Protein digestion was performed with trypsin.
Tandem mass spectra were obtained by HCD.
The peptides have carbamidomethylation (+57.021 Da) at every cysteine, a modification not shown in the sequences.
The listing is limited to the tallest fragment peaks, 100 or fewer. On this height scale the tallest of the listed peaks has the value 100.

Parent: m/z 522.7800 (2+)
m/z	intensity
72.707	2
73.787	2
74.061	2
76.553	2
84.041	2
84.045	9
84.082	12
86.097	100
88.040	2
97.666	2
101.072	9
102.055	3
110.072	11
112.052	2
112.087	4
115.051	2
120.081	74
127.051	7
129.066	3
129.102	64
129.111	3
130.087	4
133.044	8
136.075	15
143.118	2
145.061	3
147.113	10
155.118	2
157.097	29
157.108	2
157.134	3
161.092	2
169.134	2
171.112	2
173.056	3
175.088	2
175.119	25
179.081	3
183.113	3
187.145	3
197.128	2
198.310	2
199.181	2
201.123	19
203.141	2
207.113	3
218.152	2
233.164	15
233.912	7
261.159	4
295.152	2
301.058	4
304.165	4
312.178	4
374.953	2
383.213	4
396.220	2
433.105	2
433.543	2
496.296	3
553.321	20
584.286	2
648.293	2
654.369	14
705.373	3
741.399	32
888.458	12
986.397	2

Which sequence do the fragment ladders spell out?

In neutral form, the 2+ precursor at m/z 522.7800 has a mass of 1043.545 Da.

The y series is read from the C-terminus and starts from water plus a proton (19.018):
y1 175.119: +156.101 = R
y2 312.178: +137.059 = H
y3 383.213: +71.035 = A
y4 496.296: +113.083 = L/I
y5 553.321: +57.025 = G
y6 654.369: +101.048 = T
y7 741.399: +87.030 = S
y8 888.458: +147.059 = F
Interval from the last y ion to the full peptide (MH+): 156.09 = a gap, perhaps R, or G + V

The b series goes from the N-terminus, and its starting value is a proton (1.007):
b 157.097: +156.090 = a gap, perhaps R, or G + V
b 304.165: +147.068 = F

Reading, N- to C-terminus: [156.090]FSTGLAHR (unresolved stretches are given as masses). Mass does not tell L from I, so L stands for either.

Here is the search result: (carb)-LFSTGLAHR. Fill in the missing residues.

156.090 Da is (carb)-L, whose residues add up to 156.090.
The peptide's calculated mass is 1043.551 Da.

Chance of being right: 90%
Assigned peaks: 74.061: imm T | 86.097: imm L/I | 110.072: imm H | 112.087: imm R-NH3 | 120.081: imm F | 129.102: a1 | 143.118: GL-CO internal | 157.097: b1 | 157.108: y1-H2O | 171.112: GL internal | 175.119: y1 | 295.152: y2-NH3 | 304.165: b2 | 312.178: y2 | 383.213: y3 | 496.296: y4 | 553.321: y5 | 654.369: y6 | 741.399: y7 | 888.458: y8